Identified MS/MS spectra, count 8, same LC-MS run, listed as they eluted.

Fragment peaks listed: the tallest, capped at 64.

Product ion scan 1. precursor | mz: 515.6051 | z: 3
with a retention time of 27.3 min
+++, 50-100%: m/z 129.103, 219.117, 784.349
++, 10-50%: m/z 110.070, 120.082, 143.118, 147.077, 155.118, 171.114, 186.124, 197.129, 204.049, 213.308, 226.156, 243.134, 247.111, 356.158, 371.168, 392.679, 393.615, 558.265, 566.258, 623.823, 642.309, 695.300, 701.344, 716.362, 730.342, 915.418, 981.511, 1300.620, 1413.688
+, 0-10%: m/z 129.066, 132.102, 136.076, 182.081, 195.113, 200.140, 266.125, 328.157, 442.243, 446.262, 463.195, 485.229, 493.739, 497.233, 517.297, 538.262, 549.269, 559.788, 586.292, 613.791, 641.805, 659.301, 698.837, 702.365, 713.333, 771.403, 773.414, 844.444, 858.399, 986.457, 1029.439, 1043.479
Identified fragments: y1+ at 132.102; y4+ at 446.262; y5+ at 517.297; y7+ at 702.365; y8+ at 773.414; y9+ at 844.444; y10+ at 981.511; y11++ at 559.788; y13++ at 623.823; y15++ at 716.362; b2+ at 171.114; b7+ at 701.344; b15+ at 1413.688; y2-H2O+ at 243.134; y12-H2O++ at 586.292; b15-NH3++ at 698.837; a2+ at 143.118; internal-GAH at 266.125; Imm-H at 110.070
Match: LGQGAHHAAGQAGKEL
Reliability: very strong

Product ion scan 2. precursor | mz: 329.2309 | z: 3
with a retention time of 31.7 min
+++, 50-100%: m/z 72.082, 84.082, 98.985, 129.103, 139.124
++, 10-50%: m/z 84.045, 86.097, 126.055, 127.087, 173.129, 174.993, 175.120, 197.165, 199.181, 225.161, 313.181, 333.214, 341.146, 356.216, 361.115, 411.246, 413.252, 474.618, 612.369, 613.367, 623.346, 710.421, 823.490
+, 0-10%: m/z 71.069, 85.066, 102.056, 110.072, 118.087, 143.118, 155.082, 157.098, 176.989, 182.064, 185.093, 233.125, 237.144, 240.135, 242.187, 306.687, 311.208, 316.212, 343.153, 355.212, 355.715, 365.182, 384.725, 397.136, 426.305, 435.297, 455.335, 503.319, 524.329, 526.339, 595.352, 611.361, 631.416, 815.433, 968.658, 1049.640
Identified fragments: y1+ at 118.087; y3+ at 333.214; y5+ at 503.319; y6+ at 631.416; y6++ at 316.212; b2+ at 242.187; b2-NH3+ at 225.161; Imm-V at 72.082; Imm-K-NH3 at 84.082; Imm-L/I at 86.097
Match: KLIKAVKSV
Reliability: strong

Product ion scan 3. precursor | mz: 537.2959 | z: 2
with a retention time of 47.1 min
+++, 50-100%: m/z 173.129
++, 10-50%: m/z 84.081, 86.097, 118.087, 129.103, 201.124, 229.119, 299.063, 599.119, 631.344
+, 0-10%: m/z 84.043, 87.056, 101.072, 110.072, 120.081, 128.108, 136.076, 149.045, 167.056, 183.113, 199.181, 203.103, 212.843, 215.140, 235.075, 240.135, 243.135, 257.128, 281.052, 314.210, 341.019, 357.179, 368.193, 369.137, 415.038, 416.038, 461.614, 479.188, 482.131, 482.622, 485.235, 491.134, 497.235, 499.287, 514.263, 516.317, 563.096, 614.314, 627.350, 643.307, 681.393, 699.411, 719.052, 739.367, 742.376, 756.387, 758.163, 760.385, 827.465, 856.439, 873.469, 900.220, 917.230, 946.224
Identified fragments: y1+ at 118.087; y5+ at 631.344; y6+ at 760.385; y7+ at 873.469; b2+ at 201.124; b3+ at 314.210; b6+ at 699.411; b7+ at 827.465; y2-H2O+ at 229.119; y3-H2O+ at 357.179; y4-H2O+ at 485.235; y5-NH3+ at 614.314; y6-H2O+ at 742.376; y7-NH3+ at 856.439; b2-H2O+ at 183.113; b6-H2O+ at 681.393; a2+ at 173.129; internal-LE-CO at 215.140; internal-LE at 243.135; internal-QQ at 257.128; internal-LEKQ at 499.287; internal-EKQQ at 514.263; Imm-E-H2O at 84.043; Imm-K-NH3 at 84.081; Imm-L/I at 86.097; Imm-Q at 101.072
Match: SLLEKQQEV
Reliability: very strong

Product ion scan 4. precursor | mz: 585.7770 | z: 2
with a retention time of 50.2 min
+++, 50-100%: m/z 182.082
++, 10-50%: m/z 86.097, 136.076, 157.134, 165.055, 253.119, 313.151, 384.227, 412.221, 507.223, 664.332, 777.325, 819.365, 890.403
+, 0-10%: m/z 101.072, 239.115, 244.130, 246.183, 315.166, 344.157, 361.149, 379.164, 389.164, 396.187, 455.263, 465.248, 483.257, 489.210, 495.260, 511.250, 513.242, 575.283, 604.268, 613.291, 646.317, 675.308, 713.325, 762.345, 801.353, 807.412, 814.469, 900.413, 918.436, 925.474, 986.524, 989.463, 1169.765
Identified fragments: y1+ at 182.082; y2+ at 253.119; y7+ at 664.332; b3+ at 379.164; b4+ at 507.223; b5+ at 604.268; b6+ at 675.308; b7+ at 762.345; b8+ at 819.365; b9+ at 918.436; b10+ at 989.463; y7-H2O+ at 646.317; b3-H2O+ at 361.149; b4-H2O+ at 489.210; b8-H2O+ at 801.353; internal-SGV at 244.130; internal-PASG at 313.151; internal-ASGV at 315.166; internal-SQQ at 344.157; internal-PASGV at 412.221; internal-PASGVA at 483.257; Imm-Q at 101.072; Imm-Y at 136.076
Match: YSQQPASGVAY
Reliability: very strong

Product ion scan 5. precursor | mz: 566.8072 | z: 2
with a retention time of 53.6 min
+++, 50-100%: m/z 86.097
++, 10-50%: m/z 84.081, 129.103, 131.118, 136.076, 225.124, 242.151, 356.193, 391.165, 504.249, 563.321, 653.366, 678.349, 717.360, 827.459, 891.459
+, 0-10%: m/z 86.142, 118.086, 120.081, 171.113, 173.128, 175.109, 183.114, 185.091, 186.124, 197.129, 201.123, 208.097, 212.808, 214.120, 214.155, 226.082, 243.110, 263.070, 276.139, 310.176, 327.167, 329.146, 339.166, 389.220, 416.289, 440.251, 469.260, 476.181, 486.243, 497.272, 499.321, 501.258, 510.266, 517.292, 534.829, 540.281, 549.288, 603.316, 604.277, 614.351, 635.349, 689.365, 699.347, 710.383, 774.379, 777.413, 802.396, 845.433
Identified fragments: y1+ at 118.086; y2+ at 175.109; y4+ at 416.289; y5+ at 563.321; y6+ at 678.349; y7+ at 777.413; y7++ at 389.220; y8+ at 891.459; y9++ at 510.266; b2+ at 242.151; b3+ at 356.193; b7+ at 845.433; y5-CH4SO+ at 499.321; y6-CH4SO+ at 614.351; y8-CH4SO+ at 827.459; y9-H2O++ at 501.258; b2-NH3+ at 225.124; b3-NH3+ at 339.166; a2+ at 214.155; internal-IG at 171.113; internal-NV-CO at 186.124; internal-NV at 214.120; internal-QN at 243.110; internal-DM(+15.99) at 263.070; internal-M(+15.99)K at 276.139; internal-NVD at 329.146; internal-DM(+15.99)K at 391.165; internal-NVDM(+15.99) at 476.181; internal-DM(+15.99)KI at 504.249; Imm-K-NH3 at 84.081; Imm-L/I at 86.097
Match: LQNVDM(+15.99)KIGV
Reliability: very strong

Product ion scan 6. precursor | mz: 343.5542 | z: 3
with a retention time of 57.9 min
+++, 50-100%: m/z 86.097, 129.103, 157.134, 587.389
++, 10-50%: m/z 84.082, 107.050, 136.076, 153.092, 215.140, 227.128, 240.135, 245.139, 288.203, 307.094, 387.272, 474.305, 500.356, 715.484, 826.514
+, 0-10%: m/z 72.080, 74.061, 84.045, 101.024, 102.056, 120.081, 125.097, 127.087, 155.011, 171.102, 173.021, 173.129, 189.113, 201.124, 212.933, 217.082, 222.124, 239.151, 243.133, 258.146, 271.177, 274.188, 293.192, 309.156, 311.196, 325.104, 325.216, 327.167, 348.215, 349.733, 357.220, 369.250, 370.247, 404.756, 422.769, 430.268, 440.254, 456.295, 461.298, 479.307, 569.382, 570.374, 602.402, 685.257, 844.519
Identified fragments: y2+ at 288.203; y3+ at 387.272; y4+ at 500.356; y5+ at 587.389; y6+ at 715.484; y7+ at 844.519; y7++ at 422.769; y8++ at 479.307; y2-NH3+ at 271.177; y3-NH3+ at 370.247; y5-H2O+ at 569.382; y6-NH3++ at 349.733; y7-H2O+ at 826.514; a2+ at 157.134; internal-SL-CO at 173.129; internal-SL at 201.124; internal-LE-CO at 215.140; internal-EK-H2O at 240.135; internal-LE at 243.133; internal-EK at 258.146; internal-SLVR at 456.295; Imm-V at 72.080; Imm-E-H2O at 84.045; Imm-K-NH3 at 84.082; Imm-L/I at 86.097; Imm-E at 102.056
Match: ALEKSLVRL
Reliability: very strong

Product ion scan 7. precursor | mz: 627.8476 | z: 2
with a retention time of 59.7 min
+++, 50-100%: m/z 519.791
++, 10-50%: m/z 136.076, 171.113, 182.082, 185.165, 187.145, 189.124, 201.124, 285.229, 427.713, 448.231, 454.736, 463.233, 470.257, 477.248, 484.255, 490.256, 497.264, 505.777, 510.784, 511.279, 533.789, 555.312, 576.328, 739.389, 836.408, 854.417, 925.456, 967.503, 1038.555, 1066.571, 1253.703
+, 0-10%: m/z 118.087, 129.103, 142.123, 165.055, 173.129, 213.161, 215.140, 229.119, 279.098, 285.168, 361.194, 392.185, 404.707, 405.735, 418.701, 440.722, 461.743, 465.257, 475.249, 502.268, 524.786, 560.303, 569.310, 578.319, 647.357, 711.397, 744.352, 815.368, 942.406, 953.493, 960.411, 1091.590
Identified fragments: y1+ at 118.087; y2+ at 189.124; b2+ at 285.168; b3+ at 448.231; b4+ at 576.328; b5+ at 739.389; b6+ at 854.417; b6++ at 427.713; b7+ at 967.503; b7++ at 484.255; b8+ at 1066.571; b8++ at 533.789; b9++ at 569.310; y2-H2O+ at 171.113; y8-NH3+ at 953.493; b5-H2O++ at 361.194; b6-H2O+ at 836.408; b7-H2O++ at 475.249; b8-H2O++ at 524.786; b9-H2O++ at 560.303; a5+ at 711.397; internal-YDL at 392.185; Imm-Y at 136.076
Match: RQYKYDLVAV
Reliability: very strong

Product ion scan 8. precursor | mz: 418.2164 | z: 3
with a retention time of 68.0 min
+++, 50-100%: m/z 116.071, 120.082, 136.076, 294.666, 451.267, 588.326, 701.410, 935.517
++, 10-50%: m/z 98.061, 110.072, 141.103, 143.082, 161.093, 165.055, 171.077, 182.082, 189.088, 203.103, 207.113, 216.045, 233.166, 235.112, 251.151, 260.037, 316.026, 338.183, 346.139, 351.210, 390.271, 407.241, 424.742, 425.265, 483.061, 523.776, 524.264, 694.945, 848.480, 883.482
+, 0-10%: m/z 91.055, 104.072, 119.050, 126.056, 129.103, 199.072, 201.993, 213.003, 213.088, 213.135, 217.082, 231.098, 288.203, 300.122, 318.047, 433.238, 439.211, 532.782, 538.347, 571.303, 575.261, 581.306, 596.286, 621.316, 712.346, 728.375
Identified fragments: y1+ at 182.082; y2+ at 338.183; y3+ at 451.267; y4+ at 588.326; y4++ at 294.666; y5+ at 701.410; y5++ at 351.210; y6+ at 848.480; y6++ at 424.742; y7+ at 935.517; y8++ at 532.782; b2+ at 189.088; y4-NH3+ at 571.303; y8-H2O++ at 523.776; y8-NH3++ at 524.264; b2-H2O+ at 171.077; b3-H2O+ at 300.122; a2+ at 161.093; internal-ES-H2O at 199.072; internal-TE-CO at 203.103; internal-TE-H2O at 213.088; internal-ES at 217.082; internal-TE at 231.098; internal-LH at 251.151; Imm-H at 110.072; Imm-F at 120.082; Imm-Y at 136.076
Match: STESFLHLRY
Reliability: very strong

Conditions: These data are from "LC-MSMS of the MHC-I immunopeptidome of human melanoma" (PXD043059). Species sampled: Homo sapiens. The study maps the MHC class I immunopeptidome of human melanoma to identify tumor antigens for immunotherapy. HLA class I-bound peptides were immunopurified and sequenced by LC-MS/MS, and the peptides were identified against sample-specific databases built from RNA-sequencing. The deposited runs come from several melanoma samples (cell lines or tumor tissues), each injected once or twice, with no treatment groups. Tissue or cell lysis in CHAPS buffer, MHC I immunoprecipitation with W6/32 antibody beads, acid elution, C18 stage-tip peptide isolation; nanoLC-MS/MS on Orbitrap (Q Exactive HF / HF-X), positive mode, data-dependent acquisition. Sample details: extract: MHC class I immunoprecipitated peptides. No digest: the peptides were measured without adding a protease.